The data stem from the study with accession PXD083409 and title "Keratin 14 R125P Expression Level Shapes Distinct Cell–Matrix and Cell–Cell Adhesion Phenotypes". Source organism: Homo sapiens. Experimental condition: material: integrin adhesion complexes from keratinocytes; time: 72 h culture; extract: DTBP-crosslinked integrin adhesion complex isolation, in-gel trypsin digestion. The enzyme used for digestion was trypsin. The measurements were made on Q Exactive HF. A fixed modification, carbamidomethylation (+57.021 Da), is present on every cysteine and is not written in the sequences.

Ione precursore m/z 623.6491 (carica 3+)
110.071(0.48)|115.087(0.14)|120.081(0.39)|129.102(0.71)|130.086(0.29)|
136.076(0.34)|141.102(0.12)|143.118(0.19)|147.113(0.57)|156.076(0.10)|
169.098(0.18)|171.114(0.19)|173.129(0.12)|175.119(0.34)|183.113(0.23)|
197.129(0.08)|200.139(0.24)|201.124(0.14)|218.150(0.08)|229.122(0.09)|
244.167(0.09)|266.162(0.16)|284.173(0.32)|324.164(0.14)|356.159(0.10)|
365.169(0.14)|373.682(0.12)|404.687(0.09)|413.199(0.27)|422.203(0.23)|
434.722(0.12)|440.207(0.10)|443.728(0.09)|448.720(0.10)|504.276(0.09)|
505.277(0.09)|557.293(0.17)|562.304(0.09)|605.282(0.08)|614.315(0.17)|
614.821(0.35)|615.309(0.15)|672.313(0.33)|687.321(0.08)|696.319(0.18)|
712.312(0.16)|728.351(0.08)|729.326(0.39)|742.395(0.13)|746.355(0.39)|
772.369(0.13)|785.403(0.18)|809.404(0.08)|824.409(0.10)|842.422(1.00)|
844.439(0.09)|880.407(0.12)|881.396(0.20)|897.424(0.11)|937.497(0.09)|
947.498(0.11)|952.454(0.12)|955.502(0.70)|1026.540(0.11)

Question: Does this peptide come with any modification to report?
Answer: Yes. Present: oxidation on M5.

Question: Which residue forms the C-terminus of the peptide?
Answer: K, lysine.

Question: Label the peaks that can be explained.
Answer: 147.113: y1 +K; 284.173: y2 +H; 557.293: y4 +CL; 672.313: y5 +D; 785.403: y6 +I; 842.422: y7 +G; 955.502: y8 +L; 1026.540: y9 +A; 562.304: y10++ +P; 746.355: b6; 373.682: b6++; 422.203: b7++ +P; 129.102: y1-H2O; 130.086: y1-NH3; 266.162: y2-H2O; 824.409: y7-H2O; 937.497: y8-H2O; 728.351: b6-H2O; 729.326: b6-NH3; 365.169: b6-NH3++; 413.199: b7-H2O++; 897.424: b8-NH3; 448.720: b8-H2O++; 200.139: a2; 141.102: internal PA-CO; 143.118: internal LG-CO; 169.098: internal PA; 171.114: internal LG; 110.071: imm. H

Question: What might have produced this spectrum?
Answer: QVKEM(ox)NPALGIDCLHK [99%]

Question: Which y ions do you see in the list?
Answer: y1, y2, y4, y5, y6, y7, y8, y9 and y10.

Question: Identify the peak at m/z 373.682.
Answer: For m/z 373.682, the assignment is b6++: the first 6 residues (QVKEMN), charge 2+.

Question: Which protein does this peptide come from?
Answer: T-complex protein 1 subunit epsilon (CCT5, P48643), residues 481 to 496.

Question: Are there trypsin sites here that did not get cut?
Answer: 1; cleavage was missed after K3.